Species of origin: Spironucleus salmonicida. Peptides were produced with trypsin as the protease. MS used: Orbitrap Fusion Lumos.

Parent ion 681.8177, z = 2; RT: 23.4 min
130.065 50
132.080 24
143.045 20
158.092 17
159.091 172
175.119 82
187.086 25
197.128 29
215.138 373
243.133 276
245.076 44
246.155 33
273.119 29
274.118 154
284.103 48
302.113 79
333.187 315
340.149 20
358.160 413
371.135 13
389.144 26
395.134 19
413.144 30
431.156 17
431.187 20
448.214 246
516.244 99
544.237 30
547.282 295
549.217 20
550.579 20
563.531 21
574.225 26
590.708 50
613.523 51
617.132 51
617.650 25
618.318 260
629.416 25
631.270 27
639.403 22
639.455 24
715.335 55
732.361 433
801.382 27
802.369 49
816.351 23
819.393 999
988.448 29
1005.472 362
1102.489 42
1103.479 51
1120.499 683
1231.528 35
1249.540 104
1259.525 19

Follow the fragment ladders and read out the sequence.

The precursor appears at m/z 681.8177 with charge 2+; its neutral mass is 1361.621 Da.

The y-ion series, read from the C-terminus, with a start of 19.018 (water plus a proton):
y1 175.119: +156.101 = R
y2 246.155: +71.036 = A
y3 333.187: +87.032 = S
y4 448.214: +115.027 = D
y5 547.282: +99.068 = V
y6 618.318: +71.036 = A
y7 732.361: +114.043 = N
y8 819.393: +87.032 = S
y9 1005.472: +186.079 = W
y10 1120.499: +115.027 = D
y11 1249.540: +129.041 = E
Subtracting the last y ion from MH+: 113.09 = L/I

b ions, from the N-terminus, starting at a proton (1.007):
b2 243.133: +242.126 = a gap that fits E + L/I, or K + N (order open)
b3 358.160: +115.027 = D
b4 544.237: +186.077 = W
b5 631.270: +87.033 = S
b7 816.351: +185.081 = a gap that fits A + N, or G + Q (order open)

The peptide comes out as LEDWSNAVDSAR, calculated mass 1361.621 Da. The masses do not tell L from I, so that choice is not read from the ladders.

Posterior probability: 99%
Matched peaks:
158.092,y1-17
159.091,imm W
175.119,y1
215.138,a2
243.133,b2
245.076,int. ED
246.155,y2
273.119,int. SNA
274.118,int. WS
302.113,int. DW
333.187,y3
340.149,b3-18
358.160,b3
371.135,int. DWS-18
389.144,int. DWS
413.144,int. EDW-18
431.156,int. EDW
431.187,y4-17
448.214,y4
516.244,a4
544.237,b4
547.282,y5
618.318,y6
631.270,b5
715.335,y7-17
732.361,y7
801.382,y8-18
802.369,y8-17
816.351,b7
819.393,y8
988.448,y9-17
1005.472,y9
1102.489,y10-18
1103.479,y10-17
1120.499,y10
1231.528,y11-18
1249.540,y11